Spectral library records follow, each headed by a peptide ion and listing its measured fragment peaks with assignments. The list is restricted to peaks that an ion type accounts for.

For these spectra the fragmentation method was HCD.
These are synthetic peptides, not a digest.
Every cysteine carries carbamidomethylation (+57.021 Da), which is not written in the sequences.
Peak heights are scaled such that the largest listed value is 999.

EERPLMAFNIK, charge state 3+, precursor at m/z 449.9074
102.054 18 a1
104.053 303 immonium M
120.081 81 immonium F
129.102 36 y1-18
130.086 20 y1-17
147.113 61 y1
175.089 17 internal-MA-28
191.117 28 internal-AF-28
203.085 15 internal-MA
219.112 25 internal-AF
231.097 15 a2
247.622 44 b4-18(2+)
260.197 80 y2
261.157 32 y4(2+)
262.118 83 internal-FN
296.676 52 y5(2+)
304.163 23 b5-18(2+)
313.168 11 b5(2+)
333.155 146 internal-AFN
357.213 45 y3-17
362.196 36 y6(2+)
374.239 151 y3
397.183 559 b3-18
415.190 39 b3
446.239 34 internal-AFNI
464.195 29 internal-MAFN
494.235 142 b4-18
504.284 17 y4-17
521.307 411 y4
545.315 89 y9(2+)
592.345 948 y5
597.337 43 a5
607.320 999 b5-18
609.834 50 y10(2+)
625.330 242 b5
723.385 282 y6
738.359 227 b6-18
756.365 58 b6
809.399 43 b7-18
827.406 19 b7
836.473 18 y7
Certainty: confident